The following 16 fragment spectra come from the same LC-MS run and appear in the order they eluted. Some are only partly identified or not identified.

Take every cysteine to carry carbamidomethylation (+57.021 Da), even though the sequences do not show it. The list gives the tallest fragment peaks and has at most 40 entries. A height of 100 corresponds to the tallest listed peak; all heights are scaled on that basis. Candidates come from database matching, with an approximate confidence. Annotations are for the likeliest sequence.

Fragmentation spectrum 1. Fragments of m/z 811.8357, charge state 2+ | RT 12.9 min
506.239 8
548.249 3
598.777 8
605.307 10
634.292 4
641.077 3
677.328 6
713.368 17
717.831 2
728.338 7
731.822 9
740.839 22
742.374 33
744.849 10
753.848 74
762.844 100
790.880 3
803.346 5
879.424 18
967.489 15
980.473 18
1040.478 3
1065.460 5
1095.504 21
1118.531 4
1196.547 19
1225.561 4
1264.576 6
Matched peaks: parent-H3PO4++ (762.844) | y9+ (1095.504) | y10+ (1196.547) | y7+ (879.424) | y8+ (980.473) | y5+ (605.307) | y10++ (598.777) | y4+ (506.239) | y13++ (728.338) | y11++ (634.292) | y9++ (548.249)
Candidates: {"S(ph)TSATDTHHVEMAR": "more likely than not", "STS(ph)ATDTHHVEMAR": "less likely", "ST(ph)SATDTHHVEMAR": "less likely"}
Too few site-determining ions to place the modification firmly.
Taxon: Homo sapiens

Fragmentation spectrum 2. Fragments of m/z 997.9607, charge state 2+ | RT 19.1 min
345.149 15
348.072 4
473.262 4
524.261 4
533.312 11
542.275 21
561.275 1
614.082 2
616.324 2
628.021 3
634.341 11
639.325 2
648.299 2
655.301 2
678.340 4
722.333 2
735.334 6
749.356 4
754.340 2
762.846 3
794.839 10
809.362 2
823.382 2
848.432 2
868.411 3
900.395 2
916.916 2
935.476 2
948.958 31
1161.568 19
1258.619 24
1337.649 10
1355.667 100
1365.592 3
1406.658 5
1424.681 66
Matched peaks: y13+ (1355.667) | y14-H3PO4+ (1424.681) | parent-H3PO4++ (948.958) | y12+ (1258.619) | b5-H3PO4+ (542.275) | y11+ (1161.568) | y6+ (634.341) | y13-H2O+ (1337.649) | b4+ (473.262) | y7+ (749.356) | y13++ (678.340) | y9+ (935.476) | y8+ (848.432) | y6-H2O+ (616.324) | b6-H3PO4+ (639.325)
Candidates: {"IACKS(ph)PPPESVDTPTSTK": "highly likely"}
Calculated mass: 1993.9068 Da; Explained intensity: 78%; Cleavages seen: 8 of 17; Taxon: Homo sapiens

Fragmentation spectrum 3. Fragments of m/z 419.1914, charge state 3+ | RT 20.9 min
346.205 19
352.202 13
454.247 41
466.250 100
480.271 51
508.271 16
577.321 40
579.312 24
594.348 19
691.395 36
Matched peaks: y4+ (466.250) | y8-H3PO4++ (454.247) | y5-NH3+ (577.321) | y6+ (691.395) | y5+ (594.348) | y6++ (346.205)
Candidates: {"SYS(ph)FPKPGHR": "highly likely"}
Calculated mass: 1254.5547 Da; Explained intensity: 71%; Cleavages seen: 3 of 9; Taxon: Homo sapiens

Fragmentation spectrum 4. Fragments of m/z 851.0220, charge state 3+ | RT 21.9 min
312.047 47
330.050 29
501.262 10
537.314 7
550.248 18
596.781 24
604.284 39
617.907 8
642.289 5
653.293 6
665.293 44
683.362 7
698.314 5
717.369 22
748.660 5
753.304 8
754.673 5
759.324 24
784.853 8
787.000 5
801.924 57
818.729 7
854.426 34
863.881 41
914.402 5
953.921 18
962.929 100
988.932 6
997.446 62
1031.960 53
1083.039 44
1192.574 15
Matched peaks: y19++ (962.929) | y20-H3PO4++ (997.446) | y17++ (863.881) | y5+ (604.284) | y7+ (854.426) | y11++ (596.781) | y6+ (717.369) | b21-H3PO4++ (953.921) | y11+ (1192.574) | y15++ (784.853) | y18++ (914.402)
Candidates: {"SSTPSS(ph)PTGTSSSDSGGHHIGWGER": "about even", "SST(ph)PSSPTGTSSSDSGGHHIGWGER": "less likely", "SS(ph)TPSSPTGTSSSDSGGHHIGWGER": "less likely"}
Too few site-determining ions to place the modification firmly.

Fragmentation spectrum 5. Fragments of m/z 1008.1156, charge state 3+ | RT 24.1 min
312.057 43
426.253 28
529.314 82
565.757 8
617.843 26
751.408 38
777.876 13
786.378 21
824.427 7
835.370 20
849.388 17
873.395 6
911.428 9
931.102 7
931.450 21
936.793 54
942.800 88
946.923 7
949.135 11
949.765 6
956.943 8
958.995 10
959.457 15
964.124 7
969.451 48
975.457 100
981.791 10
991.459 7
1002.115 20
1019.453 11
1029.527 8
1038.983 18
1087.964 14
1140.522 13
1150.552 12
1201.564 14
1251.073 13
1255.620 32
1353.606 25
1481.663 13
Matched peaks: parent-H3PO4+++ (975.457) | y5+ (529.314) | b7-H3PO4+ (751.408) | y12-H3PO4+ (1255.620) | y12+ (1353.606) | b15-H3PO4++ (786.378) | b15++ (835.370) | parent-H2O+++ (1002.115) | b7+ (849.388) | y8+ (911.428) | b10++ (565.757) | y10-H3PO4+ (1029.527) | y17++ (946.923)
Candidates: {"RS(ph)SLPLDHGSPAQENPESEKSS(ph)PAVSR": "less likely", "RSS(ph)LPLDHGSPAQENPESEKSS(ph)PAVSR": "less likely", "RS(ph)SLPLDHGSPAQENPESEKS(ph)SPAVSR": "less likely", "RSS(ph)LPLDHGSPAQENPESEKS(ph)SPAVSR": "less likely"}
Too few site-determining ions to place the modification firmly.
Taxon: Homo sapiens

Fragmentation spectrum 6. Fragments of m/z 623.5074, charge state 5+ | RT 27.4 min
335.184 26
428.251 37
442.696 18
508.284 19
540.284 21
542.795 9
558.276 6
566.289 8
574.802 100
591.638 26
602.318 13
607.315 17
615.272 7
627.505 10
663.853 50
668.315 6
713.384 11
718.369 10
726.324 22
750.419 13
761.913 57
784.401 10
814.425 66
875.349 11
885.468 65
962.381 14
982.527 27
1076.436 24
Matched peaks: y14++ (761.913) | y12++ (663.853) | y14+++ (508.284) | y11++ (607.315) | y13++ (713.384) | y6+ (718.369)
Candidates: {"STAQQELDGKPAS(ph)PTPVIVASHTANKEEK": "less likely", "STAQQELDGKPASPT(ph)PVIVASHTANKEEK": "less likely", "S(ph)TAQQELDGKPASPTPVIVASHTANKEEK": "less likely", "ST(ph)AQQELDGKPASPTPVIVASHTANKEEK": "less likely"}
Too few site-determining ions to place the modification firmly.

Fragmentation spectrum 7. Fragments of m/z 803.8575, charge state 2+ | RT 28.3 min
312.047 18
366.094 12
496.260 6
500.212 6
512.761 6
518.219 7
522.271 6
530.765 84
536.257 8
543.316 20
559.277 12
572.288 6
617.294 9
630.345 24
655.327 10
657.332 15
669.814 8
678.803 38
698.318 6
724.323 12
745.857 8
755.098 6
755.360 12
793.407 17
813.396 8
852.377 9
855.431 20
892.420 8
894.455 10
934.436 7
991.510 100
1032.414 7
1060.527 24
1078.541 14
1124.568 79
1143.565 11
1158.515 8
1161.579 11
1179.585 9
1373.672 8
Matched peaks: y9+ (991.510) | y10-H3PO4++ (530.765) | y12++ (678.803) | y10-H3PO4+ (1060.527) | y6+ (630.345) | y5+ (543.316) | y7+ (793.407) | y11-H3PO4+ (1161.579) | y8+ (894.455) | y12-H2O++ (669.814) | y10+ (1158.515) | b5-H3PO4+ (518.219) | y9++ (496.260)
Candidates: {"YSPTS(ph)PTYSPTTPK": "more likely than not", "YS(ph)PTSPTYSPTTPK": "less likely", "YSPT(ph)SPTYSPTTPK": "less likely"}
Too few site-determining ions to place the modification firmly.
Taxon: Homo sapiens

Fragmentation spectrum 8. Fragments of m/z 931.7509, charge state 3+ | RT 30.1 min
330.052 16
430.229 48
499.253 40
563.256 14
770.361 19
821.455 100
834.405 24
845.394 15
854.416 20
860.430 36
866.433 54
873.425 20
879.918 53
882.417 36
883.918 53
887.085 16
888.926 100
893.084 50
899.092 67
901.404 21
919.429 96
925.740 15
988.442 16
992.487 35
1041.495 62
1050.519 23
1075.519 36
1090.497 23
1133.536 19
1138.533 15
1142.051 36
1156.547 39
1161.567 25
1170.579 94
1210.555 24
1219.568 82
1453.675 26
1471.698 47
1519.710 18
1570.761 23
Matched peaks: y8-H3PO4+ (821.455) | b18-H3PO4++ (888.926) | y8+ (919.429) | y24-H3PO4++ (1219.568) | parent-H3PO4+++ (899.092) | y20-H3PO4++ (1041.495) | y4+ (430.229) | b15+ (1471.698) | y5-H3PO4+ (499.253) | b12+ (1156.547) | b15-H2O+ (1453.675) | b21-NH3++ (1090.497) | b16+ (1570.761) | b17++ (854.416) | y14-H3PO4++ (770.361) | b22-H3PO4++ (1133.536) | y9-H3PO4+ (988.442) | b12-H2O+ (1138.533) | parent-H2O+++ (925.740) | y10-H3PO4++ (563.256)
Candidates: {"EKGPTTGEGALDLSDVHS(ph)PPKS(ph)PEGK": "highly likely"}
Calculated mass: 2792.2307 Da; Explained intensity: 56%; Cleavages seen: 6 of 25; Taxon: Homo sapiens

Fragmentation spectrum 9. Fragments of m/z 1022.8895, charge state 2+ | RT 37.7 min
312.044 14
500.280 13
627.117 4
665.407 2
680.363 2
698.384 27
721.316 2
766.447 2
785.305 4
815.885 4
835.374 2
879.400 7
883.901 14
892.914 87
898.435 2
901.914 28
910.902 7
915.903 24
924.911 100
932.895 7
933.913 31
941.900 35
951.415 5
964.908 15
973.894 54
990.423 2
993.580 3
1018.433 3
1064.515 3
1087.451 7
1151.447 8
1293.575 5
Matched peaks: parent-H3PO4++ (973.894) | y6+ (698.384) | y4+ (500.280) | b6+ (785.305) | y8-H3PO4+ (898.435) | y6-H2O+ (680.363)
Candidates: {"M(ox)SCFSRPS(ph)MS(ph)PTPLDR": "more likely than not", "M(ox)S(ph)CFSRPSMS(ph)PTPLDR": "less likely"}
Too few site-determining ions to place the modification firmly.

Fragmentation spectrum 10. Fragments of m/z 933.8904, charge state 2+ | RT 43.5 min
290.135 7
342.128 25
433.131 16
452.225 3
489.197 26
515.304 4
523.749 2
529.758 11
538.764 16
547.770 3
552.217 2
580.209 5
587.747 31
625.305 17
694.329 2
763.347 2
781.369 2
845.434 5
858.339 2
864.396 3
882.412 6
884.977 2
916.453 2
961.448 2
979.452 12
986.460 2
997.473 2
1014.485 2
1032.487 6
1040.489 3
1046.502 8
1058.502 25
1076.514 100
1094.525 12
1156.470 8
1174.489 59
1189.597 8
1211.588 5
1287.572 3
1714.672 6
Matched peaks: y10-H3PO4+ (1076.514) | y10+ (1174.489) | y10++ (587.747) | y5+ (625.305) | y10-H3PO4++ (538.764) | y9-H3PO4+ (979.452) | y11-H3PO4+ (1189.597) | y10-H2O+ (1156.470) | y8-H3PO4+ (882.412) | b4+ (580.209) | y11+ (1287.572) | y6-H3PO4+ (694.329)
Candidates: {"(ac)-TECFLPPTSS(ph)PSEHR": "highly likely", "(ac)-TECFLPPTS(ph)SPSEHR": "less likely"}
Too few site-determining ions to place the modification firmly.
Calculated mass: 1865.7655 Da; Explained intensity: 59%; Cleavages seen: 3 of 14; Taxon: Homo sapiens

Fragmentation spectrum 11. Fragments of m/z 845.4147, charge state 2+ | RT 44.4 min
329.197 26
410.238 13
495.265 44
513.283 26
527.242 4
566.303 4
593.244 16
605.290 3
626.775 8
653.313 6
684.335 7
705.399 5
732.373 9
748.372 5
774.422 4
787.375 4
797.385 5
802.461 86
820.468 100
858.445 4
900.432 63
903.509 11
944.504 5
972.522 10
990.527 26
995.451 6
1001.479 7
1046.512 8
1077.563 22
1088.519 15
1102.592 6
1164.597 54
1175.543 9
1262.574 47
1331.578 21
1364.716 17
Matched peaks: y8-H3PO4+ (802.461) | y8+ (900.432) | y12-H3PO4+ (1164.597) | y12+ (1262.574) | y5-H3PO4+ (495.265) | y10-H3PO4+ (990.527) | y11-H3PO4+ (1077.563) | y14-H3PO4+ (1364.716) | y5+ (593.244) | y10+ (1088.519) | b4-H2O+ (410.238) | y9-H3PO4+ (903.509) | y11+ (1175.543) | y9+ (1001.479) | y7-H3PO4+ (705.399)
Candidates: {"NLSLSSSTPPLPS(ph)PGR": "almost certain"}
Calculated mass: 1688.8135 Da; Explained intensity: 62%; Cleavages seen: 6 of 15; Taxon: Homo sapiens

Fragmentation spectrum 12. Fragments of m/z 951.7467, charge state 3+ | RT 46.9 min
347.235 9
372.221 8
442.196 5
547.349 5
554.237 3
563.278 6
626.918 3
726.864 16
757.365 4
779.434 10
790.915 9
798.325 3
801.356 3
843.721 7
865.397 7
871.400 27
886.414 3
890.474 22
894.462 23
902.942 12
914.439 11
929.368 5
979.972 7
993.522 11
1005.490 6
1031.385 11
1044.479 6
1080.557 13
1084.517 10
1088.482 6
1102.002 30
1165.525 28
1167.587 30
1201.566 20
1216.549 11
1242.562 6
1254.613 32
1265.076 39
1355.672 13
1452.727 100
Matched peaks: y14+ (1452.727) | y12+ (1254.613) | y11+ (1167.587) | y21++ (1165.525) | y8+ (894.462) | y14++ (726.864) | y13+ (1355.672) | y10+ (1080.557) | y9+ (993.522) | y7+ (779.434) | y15++ (790.915) | y3+ (347.235) | b9-H3PO4+ (929.368) | y5+ (547.349) | internal PTQD (442.196) | b8-H3PO4+ (798.325)
Candidates: {"SGT(ph)PTQDEMMDKPTSSSVDTMSLLSK": "more likely than not", "S(ph)GTPTQDEMMDKPTSSSVDTMSLLSK": "less likely", "SGTPT(ph)QDEMMDKPTSSSVDTMSLLSK": "less likely"}
Too few site-determining ions to place the modification firmly.
Taxon: Homo sapiens

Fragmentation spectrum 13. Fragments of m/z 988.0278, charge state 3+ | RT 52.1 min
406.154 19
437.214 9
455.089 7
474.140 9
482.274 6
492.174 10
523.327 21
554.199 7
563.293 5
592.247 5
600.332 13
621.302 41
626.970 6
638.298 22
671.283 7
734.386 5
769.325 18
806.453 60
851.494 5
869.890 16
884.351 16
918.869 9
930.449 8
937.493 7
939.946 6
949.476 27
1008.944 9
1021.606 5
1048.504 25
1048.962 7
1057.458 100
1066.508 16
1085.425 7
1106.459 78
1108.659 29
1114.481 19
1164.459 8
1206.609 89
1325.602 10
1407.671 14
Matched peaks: y18-H3PO4++ (1106.459) | y7+ (806.453) | y9-H2O+ (1048.504) | y12-H3PO4+ (1407.671) | y15-H3PO4++ (918.869) | y8+ (937.493) | y4+ (482.274) | internal PQVHT (563.293)
Candidates: {"DGDSYDPYDFS(ph)DT(ph)EEEMPQVHTPK": "about even", "DGDSYDPY(ph)DFSDT(ph)EEEMPQVHTPK": "less likely", "DGDSYDPY(ph)DFS(ph)DTEEEMPQVHTPK": "less likely"}
Too few site-determining ions to place the modification firmly.

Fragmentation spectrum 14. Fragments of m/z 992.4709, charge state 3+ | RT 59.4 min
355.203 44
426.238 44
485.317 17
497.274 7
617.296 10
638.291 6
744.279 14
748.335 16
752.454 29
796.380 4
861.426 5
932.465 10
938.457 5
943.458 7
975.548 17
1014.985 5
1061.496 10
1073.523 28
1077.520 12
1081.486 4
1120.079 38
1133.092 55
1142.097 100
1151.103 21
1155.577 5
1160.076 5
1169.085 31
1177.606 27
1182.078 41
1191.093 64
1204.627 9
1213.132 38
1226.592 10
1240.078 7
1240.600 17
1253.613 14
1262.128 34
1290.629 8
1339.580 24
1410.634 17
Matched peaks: y25-H3PO4++ (1191.093) | b4+ (355.203) | b5+ (426.238) | y27-H3PO4++ (1262.128) | y7+ (752.454) | y10+ (1073.523) | y12+ (1339.580) | y10-H3PO4+ (975.548) | y26-H3PO4++ (1226.592) | y25++ (1240.078) | b6+ (497.274) | y11-NH3+ (1155.577) | y21-H3PO4++ (1014.985)
Candidates: {"(ac)-AAAVAAPLAAGGEEAAATTS(ph)VPGS(ph)PGLPGRR": "about even", "(ac)-AAAVAAPLAAGGEEAAAT(ph)TSVPGS(ph)PGLPGRR": "less likely", "(ac)-AAAVAAPLAAGGEEAAATT(ph)SVPGS(ph)PGLPGRR": "less likely"}
Too few site-determining ions to place the modification firmly.

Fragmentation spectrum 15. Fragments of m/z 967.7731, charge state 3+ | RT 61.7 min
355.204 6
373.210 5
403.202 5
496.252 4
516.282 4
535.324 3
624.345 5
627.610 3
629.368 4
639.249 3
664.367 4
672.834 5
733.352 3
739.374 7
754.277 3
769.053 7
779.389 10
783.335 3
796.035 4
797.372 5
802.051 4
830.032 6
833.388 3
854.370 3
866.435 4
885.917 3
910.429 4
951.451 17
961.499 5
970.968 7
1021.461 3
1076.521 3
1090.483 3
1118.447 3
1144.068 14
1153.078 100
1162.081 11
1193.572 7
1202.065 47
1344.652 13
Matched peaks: y22-H3PO4++ (1202.065) | y8+ (951.451) | y12-H3PO4+ (1344.652) | y6+ (739.374) | y12-H3PO4++ (672.834) | y5+ (624.345) | y4+ (496.252) | y9+ (1118.447) | internal PGPLGI (535.324)
Candidates: {"ETAVPGPLGIEDIS(ph)PNLS(ph)PDDKSFSR": "more likely than not", "ET(ph)AVPGPLGIEDISPNLS(ph)PDDKSFSR": "less likely"}
Too few site-determining ions to place the modification firmly.
Taxon: Homo sapiens

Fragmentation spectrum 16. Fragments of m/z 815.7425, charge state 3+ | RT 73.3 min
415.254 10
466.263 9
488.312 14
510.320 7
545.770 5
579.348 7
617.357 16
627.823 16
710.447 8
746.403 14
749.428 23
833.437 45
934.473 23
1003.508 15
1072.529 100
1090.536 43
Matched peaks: y7+ (833.437) | y10-H3PO4+ (1090.536) | y8+ (934.473) | y5+ (617.357) | y9-H3PO4+ (1003.508) | y6+ (746.403) | y4+ (488.312) | b4+ (415.254) | b7-H2O+ (710.447) | y10-H3PO4++ (545.770)
Candidates: {"SILTSLLLNSSQSS(ph)TSEETVLR": "more likely than not", "SILTSLLLNSSQS(ph)STSEETVLR": "less likely"}
Too few site-determining ions to place the modification firmly.
Taxon: Homo sapiens

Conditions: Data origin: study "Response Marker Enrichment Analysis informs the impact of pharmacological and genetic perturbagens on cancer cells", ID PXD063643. The sample was taken from Homo sapiens. This study builds and validates an enrichment method, Response Marker Enrichment Analysis, for inferring the effects of drugs on cancer cells from proteomics data. In this phosphoproteomics set, three acute myeloid leukaemia cell lines (P31/FUJ, MV4-11, HL-60) were treated with cytarabine for 2, 6 or 24 hours or left as controls, in triplicate, to build compound activity marker signatures. Recorded for this sample: strain: P31/FUJ; material: acute myeloid leukaemia cell line cells; health: acute myeloid leukaemia; extract: phosphopeptide enrichment (TiO2). Digestion: trypsin. Tandem mass spectra were obtained on Q Exactive.